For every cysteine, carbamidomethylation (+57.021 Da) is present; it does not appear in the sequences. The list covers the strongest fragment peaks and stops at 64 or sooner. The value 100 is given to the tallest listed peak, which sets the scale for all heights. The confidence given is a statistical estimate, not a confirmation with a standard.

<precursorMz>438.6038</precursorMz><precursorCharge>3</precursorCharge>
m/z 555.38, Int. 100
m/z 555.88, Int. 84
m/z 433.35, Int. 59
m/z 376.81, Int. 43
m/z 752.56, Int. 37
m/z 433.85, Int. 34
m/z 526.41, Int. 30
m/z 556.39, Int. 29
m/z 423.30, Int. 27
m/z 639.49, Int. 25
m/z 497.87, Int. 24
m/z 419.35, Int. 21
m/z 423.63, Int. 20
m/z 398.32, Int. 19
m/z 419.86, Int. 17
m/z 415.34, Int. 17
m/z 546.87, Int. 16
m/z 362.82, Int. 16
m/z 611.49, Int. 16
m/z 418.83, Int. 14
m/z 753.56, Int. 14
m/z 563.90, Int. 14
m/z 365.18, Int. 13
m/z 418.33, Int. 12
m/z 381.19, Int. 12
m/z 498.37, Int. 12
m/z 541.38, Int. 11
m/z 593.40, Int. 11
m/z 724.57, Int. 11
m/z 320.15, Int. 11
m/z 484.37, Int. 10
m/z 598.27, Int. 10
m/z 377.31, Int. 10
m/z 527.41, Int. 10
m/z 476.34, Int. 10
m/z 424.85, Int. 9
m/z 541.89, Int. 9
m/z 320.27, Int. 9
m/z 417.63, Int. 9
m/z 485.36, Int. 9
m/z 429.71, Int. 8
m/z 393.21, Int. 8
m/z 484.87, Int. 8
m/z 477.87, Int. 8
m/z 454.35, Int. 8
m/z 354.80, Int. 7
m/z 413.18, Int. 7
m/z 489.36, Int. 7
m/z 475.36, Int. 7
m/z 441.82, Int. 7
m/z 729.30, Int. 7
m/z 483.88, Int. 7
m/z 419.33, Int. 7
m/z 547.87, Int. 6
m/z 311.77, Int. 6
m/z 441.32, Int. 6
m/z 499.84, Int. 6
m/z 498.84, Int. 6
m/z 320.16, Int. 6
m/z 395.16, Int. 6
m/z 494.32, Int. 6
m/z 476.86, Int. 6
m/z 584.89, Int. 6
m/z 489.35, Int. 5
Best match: RLKKILIEDW (99%)
Modifications: none | Calculated monoisotopic mass: 1312.7867 Da | Error: +2.2 ppm | Share of listed intensity explained: 36% | Bonds covered: 7 of 9 | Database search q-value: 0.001 | Neutral mass: 1312.790 Da
Explained peaks: 555.38 -> b9^2, 433.35 -> b7^2, 376.81 -> b6^2, 752.56 -> b6, 526.41 -> b4, 639.49 -> b5, 497.87 -> b8^2, 398.32 -> b3, 753.56 -> b6 isotope, 320.15 -> y2, 527.41 -> b4 isotope

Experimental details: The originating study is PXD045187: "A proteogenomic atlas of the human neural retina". The sample under study is from Homo sapiens. Recorded for this sample: material: neural retina; clinical group: healthy (no visual impairment). Peptides were generated by digestion with chymotrypsin. Source instrument: timsTOF Pro 2. Fragment m/z values are accurate only to about 0.5.